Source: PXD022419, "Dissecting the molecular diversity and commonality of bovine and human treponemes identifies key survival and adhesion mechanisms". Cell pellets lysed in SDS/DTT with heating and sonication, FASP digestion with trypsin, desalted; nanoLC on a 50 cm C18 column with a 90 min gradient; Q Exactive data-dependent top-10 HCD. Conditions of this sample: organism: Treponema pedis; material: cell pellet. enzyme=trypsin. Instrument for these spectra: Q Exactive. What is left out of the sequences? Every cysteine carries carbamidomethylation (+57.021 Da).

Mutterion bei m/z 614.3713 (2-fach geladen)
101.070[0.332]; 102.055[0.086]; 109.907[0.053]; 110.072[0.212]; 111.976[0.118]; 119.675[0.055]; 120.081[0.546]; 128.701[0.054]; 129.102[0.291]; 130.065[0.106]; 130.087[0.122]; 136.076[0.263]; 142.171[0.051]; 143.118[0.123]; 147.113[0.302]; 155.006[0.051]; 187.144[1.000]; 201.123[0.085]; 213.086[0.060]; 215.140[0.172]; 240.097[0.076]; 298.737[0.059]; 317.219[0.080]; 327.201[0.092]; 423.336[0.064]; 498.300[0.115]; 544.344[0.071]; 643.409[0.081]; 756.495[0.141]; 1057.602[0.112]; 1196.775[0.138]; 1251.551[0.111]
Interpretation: TIQELVNLAVK
Certainty: 0.99
Could also be: none found
PTMs: none; Formula: C55H98N14O17; Mass error: +3.8 ppm; Share of listed intensity explained: 55%; Backbone bonds with an ion: 6 of 10; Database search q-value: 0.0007; Protein: L-serine dehydratase (sdhA, S5ZJJ8); Protein positions: 5-15; Stretches of unproven order: T1-I2, Q3-E4, N7-L8, A9-V10
Fragment matches: a2+ at 187.14, imm Q at 101.07, y1+ at 147.11, y1-H2O+ at 129.10, b2+ at 215.14, y7+ at 756.50, y1-NH3+ at 130.09, y9-H2O++ at 498.30, internal-LVN at 327.20, imm E at 102.06, y6+ at 643.41, y3+ at 317.22, y5+ at 544.34